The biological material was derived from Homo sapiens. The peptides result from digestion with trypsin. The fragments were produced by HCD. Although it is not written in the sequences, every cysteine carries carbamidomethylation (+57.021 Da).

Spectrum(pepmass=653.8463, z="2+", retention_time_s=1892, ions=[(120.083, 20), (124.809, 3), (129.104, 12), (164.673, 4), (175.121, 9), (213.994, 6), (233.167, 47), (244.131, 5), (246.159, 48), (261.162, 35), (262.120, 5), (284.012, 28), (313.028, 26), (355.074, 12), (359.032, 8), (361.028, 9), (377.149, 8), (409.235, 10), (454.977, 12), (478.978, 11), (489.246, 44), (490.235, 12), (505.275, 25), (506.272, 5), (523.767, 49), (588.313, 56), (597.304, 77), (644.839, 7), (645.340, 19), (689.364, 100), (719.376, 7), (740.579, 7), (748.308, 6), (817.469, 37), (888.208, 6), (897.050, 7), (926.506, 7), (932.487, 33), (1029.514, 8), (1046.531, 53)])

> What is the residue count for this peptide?
Residues: 12.

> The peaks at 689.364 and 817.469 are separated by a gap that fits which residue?
The gap amounts to 128.105; the matching residue is lysine (K) at residue mass 128.095.

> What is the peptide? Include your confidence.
{"IFNDKTVGGEAR": "99%"}

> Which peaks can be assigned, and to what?
- y1, 175.12
- y2, 246.16
- y5, 489.25
- y6, 588.31
- y7, 689.36
- y8, 817.47
- y8 2+, 409.24
- y10, 1046.53
- y10 2+, 523.77
- y11 2+, 597.30
- b2, 261.16
- b4, 490.24
- b6, 719.38
- b9, 932.49
- y10-NH3, 1029.51
- a2, 233.17
- parent-H2O 2+, 644.84
- parent-NH3 2+, 645.34
- int DK, 244.13
- int FN, 262.12
- int FND, 377.15
- imm F, 120.08

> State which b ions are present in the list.
b2, b4, b6 and b9.

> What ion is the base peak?
The peak at m/z 689.364 comes from y7, that is, the last 7 residues (TVGGEAR), charge 1+.

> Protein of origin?
Methionine synthase (MTR, Q99707), residues 996 to 1007.

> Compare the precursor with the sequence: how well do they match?
The deviation from the calculated m/z of 653.8411 is +7.9 ppm.